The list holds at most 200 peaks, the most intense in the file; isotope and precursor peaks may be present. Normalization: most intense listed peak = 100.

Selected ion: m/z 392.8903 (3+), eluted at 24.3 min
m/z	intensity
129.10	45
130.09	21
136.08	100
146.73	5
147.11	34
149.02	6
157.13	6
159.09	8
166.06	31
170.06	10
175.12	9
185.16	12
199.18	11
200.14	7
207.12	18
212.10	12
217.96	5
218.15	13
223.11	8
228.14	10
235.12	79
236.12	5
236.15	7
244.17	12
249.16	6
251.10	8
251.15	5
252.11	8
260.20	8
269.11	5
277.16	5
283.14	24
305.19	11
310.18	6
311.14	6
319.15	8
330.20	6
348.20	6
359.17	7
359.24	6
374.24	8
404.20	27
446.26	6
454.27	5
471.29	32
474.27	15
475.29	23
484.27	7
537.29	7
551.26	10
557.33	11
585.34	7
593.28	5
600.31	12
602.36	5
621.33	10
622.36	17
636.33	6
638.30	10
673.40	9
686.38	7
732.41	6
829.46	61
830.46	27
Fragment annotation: 147.11 = y1 +K; 260.20 = y2 +L; 374.24 = y3 +N; 471.29 = y4 +P; 236.15 = y4++; 585.34 = y5 +N; 732.41 = y6 +F; 829.46 = y7 +P; 277.16 = y7+++; 348.20 = b3 +LPH; 129.10 = y1-H2O; 130.09 = y1-NH3; 454.27 = y4-NH3; 330.20 = b3-H2O; 359.17 = int. PFN; 593.28 = int. PHPFN; 830.46 = y7 iso1
Possible identities:
- LPHPFNPNLK - confident, 99%
PTMs: none
Chemical formula: C56H85N15O13
Theoretical neutral mass: 1175.6451 Da
Precursor mass error: +3.3 ppm
Matched intensity: 31%
Bond coverage: 7 of 9
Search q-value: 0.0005
Measured neutral mass: 1175.649 Da

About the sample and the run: Sample conditions: organism: Plasmodium falciparum; strain: NF54; extract: streptavidin pull-down of biotinylated proteins; method: nanoLC-MS/MS Orbitrap Exploris 480 DDA positive mode. Proteins were proteolysed with trypsin. How were the ions fragmented? By HCD.